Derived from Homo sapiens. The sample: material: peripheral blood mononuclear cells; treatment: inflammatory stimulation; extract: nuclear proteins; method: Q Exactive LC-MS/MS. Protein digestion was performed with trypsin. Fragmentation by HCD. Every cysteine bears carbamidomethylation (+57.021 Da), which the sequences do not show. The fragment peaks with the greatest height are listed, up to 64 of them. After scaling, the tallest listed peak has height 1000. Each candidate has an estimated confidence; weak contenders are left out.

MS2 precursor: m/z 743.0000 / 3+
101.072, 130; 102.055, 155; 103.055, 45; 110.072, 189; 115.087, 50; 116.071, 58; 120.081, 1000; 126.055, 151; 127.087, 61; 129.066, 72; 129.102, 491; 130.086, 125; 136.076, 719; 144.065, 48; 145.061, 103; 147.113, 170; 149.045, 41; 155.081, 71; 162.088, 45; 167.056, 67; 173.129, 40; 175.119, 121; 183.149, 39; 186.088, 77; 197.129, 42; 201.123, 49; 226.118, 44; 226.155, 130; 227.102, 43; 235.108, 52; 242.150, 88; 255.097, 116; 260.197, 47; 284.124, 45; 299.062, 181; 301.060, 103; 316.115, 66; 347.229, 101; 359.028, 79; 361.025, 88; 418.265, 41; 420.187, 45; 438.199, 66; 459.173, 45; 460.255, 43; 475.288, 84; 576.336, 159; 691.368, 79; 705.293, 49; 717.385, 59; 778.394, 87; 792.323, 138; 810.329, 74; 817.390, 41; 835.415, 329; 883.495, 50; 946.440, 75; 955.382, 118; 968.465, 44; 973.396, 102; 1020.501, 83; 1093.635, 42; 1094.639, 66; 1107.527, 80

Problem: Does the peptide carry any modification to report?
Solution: None to report.

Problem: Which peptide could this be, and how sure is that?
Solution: GPGPEGGGGGSYFSGQGSDTGASLK, secure, 99%

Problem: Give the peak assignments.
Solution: Imm-Q = 101.072 | Imm-E = 102.055 | Imm-F = 120.081 | a2 = 127.087 | int(GA) = 129.066 | y1-H2O = 129.102 | y1-NH3 = 130.086 | Imm-Y = 136.076 | int(GS) = 145.061 | y1 = 147.113 | b2 = 155.081 | int(GQ) = 186.088 | y4-NH3 2+ = 201.123 | int(PE) = 227.102 | int(FS) = 235.108 | y2 = 260.197 | int(GPE) = 284.124 | y3 = 347.229 | y4 = 418.265 | b5-H2O = 420.187 | b5 = 438.199 | y5 = 475.288 | y6 = 576.336 | y7 = 691.368 | b10-H2O = 705.293 | y8 = 778.394 | b11-H2O = 792.323 | y9 = 835.415 | y10-NH3 = 946.440 | b12-H2O = 955.382 | b12 = 973.396 | y11 = 1020.501 | y12 = 1107.527

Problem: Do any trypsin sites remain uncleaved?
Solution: The peptide contains none.